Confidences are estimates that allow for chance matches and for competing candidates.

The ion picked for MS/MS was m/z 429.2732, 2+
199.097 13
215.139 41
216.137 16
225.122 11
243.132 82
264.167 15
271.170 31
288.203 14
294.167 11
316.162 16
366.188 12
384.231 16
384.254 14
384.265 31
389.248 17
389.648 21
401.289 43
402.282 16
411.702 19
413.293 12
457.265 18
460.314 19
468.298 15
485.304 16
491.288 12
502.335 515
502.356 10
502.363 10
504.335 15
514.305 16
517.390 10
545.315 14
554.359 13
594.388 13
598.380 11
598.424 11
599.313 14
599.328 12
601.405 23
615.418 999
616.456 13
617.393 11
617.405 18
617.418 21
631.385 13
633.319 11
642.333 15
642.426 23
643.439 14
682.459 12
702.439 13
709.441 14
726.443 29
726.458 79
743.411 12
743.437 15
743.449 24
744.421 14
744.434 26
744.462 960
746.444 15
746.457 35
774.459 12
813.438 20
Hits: {"IEITIIR": "almost certain"}
Modified residues: none; Molecular formula: C39H72N10O11; Monoisotopic mass: 856.5382 Da; Matched intensity: 75%; Backbone bonds with an ion: 5 of 6; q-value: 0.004; Species: Candidatus Lokiarchaeum; Neutral mass: 856.532 Da
Annotated peaks: a2 215.14, b2-H2O 225.12, b2 243.13, y2 288.20, y3-NH3 384.27, y3 401.29, b4 457.27, y4-NH3 485.30, y4 502.34, y5 615.42, y6 744.46

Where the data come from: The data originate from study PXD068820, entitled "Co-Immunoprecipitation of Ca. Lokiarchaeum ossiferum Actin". Source organism: Candidatus Lokiarchaeum ossiferum. Mild formaldehyde crosslinking, detergent lysis, anti-Lokiactin or IgG magnetic-bead IP; on-bead LysC/trypsin digestion, C18 StageTips; nanoLC (Aurora C18, 60 min gradient) on timsTOF HT in DDA-PASEF mode; FragPipe label-free quantification. Sample conditions: material: formaldehyde-crosslinked cell lysate; treatment: IgG beads (control); extract: immunoprecipitation, on-bead digest. Proteolytic enzyme: trypsin. Instrument | timsTOF HT.